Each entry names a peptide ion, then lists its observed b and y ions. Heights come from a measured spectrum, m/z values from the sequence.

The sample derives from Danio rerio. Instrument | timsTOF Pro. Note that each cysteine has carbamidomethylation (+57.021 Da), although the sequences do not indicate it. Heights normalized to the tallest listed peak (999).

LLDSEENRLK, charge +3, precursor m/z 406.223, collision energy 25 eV
330.20 912 y5++
394.72 799 y6++
416.30 837 y3+
438.23 662 y7++
495.75 350 y8++
530.34 262 y4+
552.29 999 y9++
659.38 162 y5+
788.43 712 y6+
875.46 112 y7+
990.49 300 y8+

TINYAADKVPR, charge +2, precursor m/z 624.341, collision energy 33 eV
215.14 149 b2+
272.17 198 y2+
329.18 500 b3+
371.24 131 y3+
492.25 158 b4+
499.34 665 y4+
563.28 108 b5+
614.36 617 y5+
634.32 62 b6+
685.40 884 y6+
749.35 91 b7+
756.44 999 y7+
877.44 37 b8+
919.50 509 y8+
976.51 30 b9+
1033.54 645 y9+
1146.63 38 y10+

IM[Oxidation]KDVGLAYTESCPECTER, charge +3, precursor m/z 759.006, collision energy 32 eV
261.13 96 b2+
304.16 96 y2+
387.21 218 b7++
389.22 98 b3+
396.17 216 y6++
405.21 59 y3+
422.73 218 b8++
476.19 189 y7++
504.25 52 b4+
504.27 341 b9++
519.70 130 y8++
554.79 157 b10++
565.24 127 y4+
584.22 20 y9++
603.32 84 b5+
619.31 178 b11++
634.75 180 y10++
660.34 127 b6+
662.83 32 b12++
694.28 27 y5+
716.28 105 y11++
742.84 152 b13++
773.42 184 b7+
791.34 999 y6+
791.37 143 b14++
808.34 93 y13++
836.85 168 y14++
844.46 266 b8+
855.89 68 b15++
951.37 148 y7+
1007.52 157 b9+
1007.95 80 y17++
1038.40 107 y8+
1050.95 23 b18++
1108.57 32 b10+
1167.44 41 y9+
1237.61 55 b11+
1268.49 125 y10+
1324.65 64 b12+
1484.68 30 b13+

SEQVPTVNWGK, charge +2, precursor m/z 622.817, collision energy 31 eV
217.08 96 b2+
345.14 999 b3+
390.21 121 y3+
444.21 81 b4+
504.26 102 y4+
541.26 53 b5+
603.32 55 y5+
642.31 26 b6+
704.37 62 y6+
801.43 151 y7+
900.49 89 y8+
1028.55 19 y9+

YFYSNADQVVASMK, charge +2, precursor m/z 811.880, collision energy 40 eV
278.15 180 y2+
311.14 999 b2+
365.19 347 y3+
436.22 423 y4+
474.20 305 b3+
535.29 298 y5+
561.23 166 b4+
634.36 146 y6+
675.28 160 b5+
746.31 139 b6+
762.42 222 y7+
861.34 111 b7+
877.44 208 y8+
948.48 423 y9+
1062.52 111 y10+
1088.47 166 b9+
1149.56 250 y11+
1187.54 146 b10+
1312.62 354 y12+

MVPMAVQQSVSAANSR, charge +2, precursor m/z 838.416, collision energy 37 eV
231.12 64 b2+
262.15 999 y2+
328.17 285 b3+
376.19 28 y3+
447.23 132 y4+
459.21 86 b4+
518.27 77 y5+
530.25 156 b5+
605.30 138 y6+
629.31 205 b6+
704.37 64 y7+
757.37 95 b7+
791.40 61 y8+
885.43 34 b8+
919.46 138 y9+
972.46 107 b9+
1047.52 80 y10+
1071.53 37 b10+
1146.59 58 y11+
1217.62 132 y12+
1348.66 58 y13+
1445.72 138 y14+

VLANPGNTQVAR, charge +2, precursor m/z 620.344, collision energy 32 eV
213.16 212 b2+
246.16 150 y2+
284.20 393 b3+
345.22 350 y3+
398.24 450 b4+
473.28 387 y4+
495.29 287 b5+
574.33 212 y5+
666.36 144 b7+
688.37 206 y6+
745.40 999 y7+
767.40 219 b8+
842.45 705 y8+
895.46 87 b9+
956.49 412 y9+
1027.53 275 y10+
1140.61 150 y11+

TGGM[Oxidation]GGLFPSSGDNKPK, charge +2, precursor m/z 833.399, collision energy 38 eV
363.13 562 b4+
372.26 500 y3+
477.18 187 b6+
486.30 640 y4+
590.26 999 b7+
658.35 359 y6+
737.33 343 b8+
745.38 546 y7+
832.42 421 y8+
834.38 812 b9+
929.47 734 y9+
1076.54 140 y10+
1246.64 156 y12+